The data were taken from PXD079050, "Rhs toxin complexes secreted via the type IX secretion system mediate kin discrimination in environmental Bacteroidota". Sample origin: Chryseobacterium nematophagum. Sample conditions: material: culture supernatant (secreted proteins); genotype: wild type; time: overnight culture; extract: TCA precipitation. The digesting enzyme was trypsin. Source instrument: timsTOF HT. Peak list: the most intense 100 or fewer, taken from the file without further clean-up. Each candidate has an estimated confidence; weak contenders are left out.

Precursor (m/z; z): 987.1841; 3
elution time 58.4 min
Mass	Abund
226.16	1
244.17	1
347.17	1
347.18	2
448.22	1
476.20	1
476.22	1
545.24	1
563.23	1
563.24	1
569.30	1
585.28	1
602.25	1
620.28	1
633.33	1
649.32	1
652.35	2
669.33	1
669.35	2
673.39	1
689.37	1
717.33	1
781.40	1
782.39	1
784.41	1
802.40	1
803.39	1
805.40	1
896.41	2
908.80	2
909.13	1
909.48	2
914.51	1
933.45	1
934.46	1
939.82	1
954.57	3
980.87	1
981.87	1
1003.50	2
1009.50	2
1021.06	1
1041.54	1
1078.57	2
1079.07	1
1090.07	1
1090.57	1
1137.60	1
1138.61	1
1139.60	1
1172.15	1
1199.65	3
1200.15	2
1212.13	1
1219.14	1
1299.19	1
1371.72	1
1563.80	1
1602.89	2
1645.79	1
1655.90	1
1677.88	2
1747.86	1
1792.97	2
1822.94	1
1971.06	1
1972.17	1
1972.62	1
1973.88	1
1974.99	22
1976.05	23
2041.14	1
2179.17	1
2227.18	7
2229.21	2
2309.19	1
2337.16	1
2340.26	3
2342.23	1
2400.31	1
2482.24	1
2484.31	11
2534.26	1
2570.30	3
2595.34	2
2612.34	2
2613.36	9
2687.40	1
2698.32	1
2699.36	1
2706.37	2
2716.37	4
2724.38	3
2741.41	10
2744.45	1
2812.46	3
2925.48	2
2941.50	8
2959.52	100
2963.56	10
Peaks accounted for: 244.17 [y2], 652.35 [y5], 896.41 [y7], 1009.50 [y8], 1137.60 [y9], 569.30 [y9^2+], 633.33 [y10^2+], 1677.88 [y14], 2041.14 [y17], 1021.06 [y17^2+], 1078.57 [y18^2+], 2227.18 [y19], 2340.26 [y20], 2484.31 [y22], 2613.36 [y23], 2741.41 [y24], 2812.46 [y25], 347.17 [b3], 476.22 [b4], 563.24 [b5], 620.28 [b6], 585.28 [b11^2+], 1822.94 [b17], 2179.17 [b20], 1090.07 [b20^2+], 2716.37 [b24], 226.16 [y2-18], 2595.34 [y23-18], 2724.38 [y24-17], 545.24 [b5-18], 602.25 [b6-18], 689.37 [b13-18^2+], 2698.32 [b24-18], 448.22 [a4], 2959.52 [precursor], 1079.07 [y18^2+ isotope], 1090.57 [b20^2+ isotope], 1138.61 [y9 isotope], 1139.60 [y9 2nd isotope]
Assignment: FAQESGLADHIILLDAQKLDENFFPK - near certain, 99%
Modifications: none | Calculated mass: 2958.5127 Da | Precursor error: +6.0 ppm | Explained intensity: 58% | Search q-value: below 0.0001 | Measured neutral mass: 2958.530 Da